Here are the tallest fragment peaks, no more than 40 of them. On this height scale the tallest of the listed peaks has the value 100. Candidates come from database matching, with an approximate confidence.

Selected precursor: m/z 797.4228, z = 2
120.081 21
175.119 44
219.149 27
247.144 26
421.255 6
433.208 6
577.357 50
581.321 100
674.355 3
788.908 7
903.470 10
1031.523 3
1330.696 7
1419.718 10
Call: VFADLQEVDRVFR - 0.99
Formula: C72H112N20O21; Calculated mass: 1592.8311 Da; Precursor mass error: -0.0 ppm; Protein's organism: Pseudomonas putida; Order not fixed by the main ion series: V1-F2, A3-D4, L5-Q6, E7-D9, V11-F12
Interpreted peaks:
120.081	immonium F
175.119	y1
219.149	a2
247.144	b2
421.255	y3
433.208	b4
577.357	y4
581.321	y9(2+)
674.355	b6
788.908	p-17(2+)
903.470	y7-17
1031.523	y8-17
1419.718	b12

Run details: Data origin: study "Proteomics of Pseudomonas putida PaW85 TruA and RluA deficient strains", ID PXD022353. The origin of the sample is Pseudomonas putida KT2440. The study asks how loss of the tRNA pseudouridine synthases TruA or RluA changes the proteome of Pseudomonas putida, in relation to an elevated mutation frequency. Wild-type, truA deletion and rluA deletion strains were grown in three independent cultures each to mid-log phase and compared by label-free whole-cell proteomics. The sample: strain: PaW85 (KT2440 isogenic); material: whole cells; genotype: wild type; medium: M9 glucose + casamino acids; time: mid-log phase. Proteolysis: trypsin. Instrument of acquisition: LTQ Orbitrap XL.